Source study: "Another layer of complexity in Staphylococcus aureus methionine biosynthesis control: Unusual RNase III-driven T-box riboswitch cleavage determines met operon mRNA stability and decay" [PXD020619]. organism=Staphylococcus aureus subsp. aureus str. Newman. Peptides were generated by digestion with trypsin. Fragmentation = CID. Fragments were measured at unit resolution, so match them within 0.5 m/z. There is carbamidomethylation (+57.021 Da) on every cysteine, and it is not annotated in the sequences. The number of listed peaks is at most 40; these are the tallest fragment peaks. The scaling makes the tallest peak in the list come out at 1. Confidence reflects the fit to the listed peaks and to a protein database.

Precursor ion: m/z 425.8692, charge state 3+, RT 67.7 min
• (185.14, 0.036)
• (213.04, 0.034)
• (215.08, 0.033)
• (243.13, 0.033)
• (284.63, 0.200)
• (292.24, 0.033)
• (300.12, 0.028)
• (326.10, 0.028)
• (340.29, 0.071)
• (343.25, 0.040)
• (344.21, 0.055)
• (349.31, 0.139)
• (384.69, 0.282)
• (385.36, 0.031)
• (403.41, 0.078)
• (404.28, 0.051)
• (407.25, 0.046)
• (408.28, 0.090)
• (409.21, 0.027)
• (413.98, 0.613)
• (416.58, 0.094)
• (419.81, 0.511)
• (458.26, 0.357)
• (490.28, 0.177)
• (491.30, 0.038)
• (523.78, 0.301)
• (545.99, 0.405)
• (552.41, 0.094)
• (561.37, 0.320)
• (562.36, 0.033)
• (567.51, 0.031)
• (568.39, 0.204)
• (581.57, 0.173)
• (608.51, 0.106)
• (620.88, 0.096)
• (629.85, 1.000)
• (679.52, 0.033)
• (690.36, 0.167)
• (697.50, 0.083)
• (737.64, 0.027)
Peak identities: 292.24: y2, 568.39: y4, 284.63: y4^2, 697.50: y5, 349.31: y5^2, 384.69: y6^2, 458.26: y7^2, 523.78: y8^2, 561.37: b9^2, 213.04: b2-NH3, 490.28: b4-H2O, 690.36: b6-H2O, 552.41: b9-H2O^2, 491.30: b4-H2O M+1
Match: QTMFAEFEHK[+8.0142] (confidence 99%)
Molecular formula: C51[13C]6H82N12[15N]2O17S
Calculated mass: 1274.5845 Da
Share of listed intensity explained: 39%
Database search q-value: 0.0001
Measured neutral mass: 1274.586 Da